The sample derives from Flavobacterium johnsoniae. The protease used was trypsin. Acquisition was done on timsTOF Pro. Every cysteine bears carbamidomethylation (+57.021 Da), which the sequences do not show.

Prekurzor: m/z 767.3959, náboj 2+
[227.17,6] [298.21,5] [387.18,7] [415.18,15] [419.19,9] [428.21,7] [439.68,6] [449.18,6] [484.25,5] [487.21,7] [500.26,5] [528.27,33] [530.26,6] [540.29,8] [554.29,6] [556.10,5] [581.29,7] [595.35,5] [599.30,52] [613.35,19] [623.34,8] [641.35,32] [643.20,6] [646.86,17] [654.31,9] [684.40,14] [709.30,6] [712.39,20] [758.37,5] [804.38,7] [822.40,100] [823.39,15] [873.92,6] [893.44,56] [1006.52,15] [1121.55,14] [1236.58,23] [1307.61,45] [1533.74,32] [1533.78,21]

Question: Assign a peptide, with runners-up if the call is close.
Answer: IIADDIAPADYQTK, high, 99%

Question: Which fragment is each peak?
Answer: b2 = 227.17; b3 = 298.21; IADD internal = 415.18; b5 = 528.27; b6-H2O = 623.34; b6 = 641.35; y5 = 654.31; a7 = 684.40; b7 = 712.39; y7-H2O = 804.38; y7 = 822.40; y8 = 893.44; y9 = 1006.52; y10 = 1121.55; y11 = 1236.58; y12 = 1307.61; parent = 1533.78